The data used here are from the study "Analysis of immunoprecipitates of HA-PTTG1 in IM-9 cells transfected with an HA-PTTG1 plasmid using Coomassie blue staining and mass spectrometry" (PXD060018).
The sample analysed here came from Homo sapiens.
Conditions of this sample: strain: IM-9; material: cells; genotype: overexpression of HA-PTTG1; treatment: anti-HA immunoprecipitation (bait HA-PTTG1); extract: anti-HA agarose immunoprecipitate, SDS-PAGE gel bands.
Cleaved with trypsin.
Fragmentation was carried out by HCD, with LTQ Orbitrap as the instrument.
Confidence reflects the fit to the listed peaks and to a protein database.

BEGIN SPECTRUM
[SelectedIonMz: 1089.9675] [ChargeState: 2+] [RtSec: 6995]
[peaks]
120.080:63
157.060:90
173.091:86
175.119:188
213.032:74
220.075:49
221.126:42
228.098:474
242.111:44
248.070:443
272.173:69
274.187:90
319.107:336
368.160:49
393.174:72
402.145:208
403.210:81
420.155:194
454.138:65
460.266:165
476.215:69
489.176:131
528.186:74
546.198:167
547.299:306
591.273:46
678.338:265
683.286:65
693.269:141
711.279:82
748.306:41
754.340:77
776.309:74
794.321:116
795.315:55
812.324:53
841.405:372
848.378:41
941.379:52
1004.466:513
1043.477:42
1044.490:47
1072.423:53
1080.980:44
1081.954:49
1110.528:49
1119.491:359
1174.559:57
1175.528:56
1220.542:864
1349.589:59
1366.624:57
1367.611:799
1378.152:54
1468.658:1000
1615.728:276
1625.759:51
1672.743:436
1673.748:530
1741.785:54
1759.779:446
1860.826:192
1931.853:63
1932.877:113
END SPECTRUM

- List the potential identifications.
  SC[Carbamidomethyl]ATSGFTFTDYYMSWVR
Assignment confidence: high, 99%
Also possible: nothing close

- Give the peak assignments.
  120.080 immonium F | 173.091 internal AT | 175.119 y1 | 220.075 a2 | 248.070 b2 | 274.187 y2 | 319.107 b3 | 393.174 internal TSGF | 402.145 b4-H2O | 420.155 b4 | 460.266 y3 | 489.176 b5-H2O | 546.198 b6-H2O | 547.299 y4 | 678.338 y5 | 683.286 a7 | 693.269 b7-H2O | 711.279 b7 | 794.321 b8-H2O | 812.324 b8 | 841.405 y6 | 941.379 b9-H2O | 1004.466 y7 | 1119.491 y8 | 1220.542 y9 | 1349.589 y10-H2O | 1367.611 y10 | 1468.658 y11 | 1615.728 y12 | 1672.743 y13 | 1673.748 y13 13C | 1759.779 y14 | 1860.826 y15 | 1931.853 y16

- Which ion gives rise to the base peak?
  m/z 1468.658 is labelled y11, which refers to the last 11 residues (TFTDYYMSWVR), charge 1+.

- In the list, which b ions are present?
  b2, b3, b4, b7 and b8.

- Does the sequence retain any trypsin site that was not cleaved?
  Count: 0.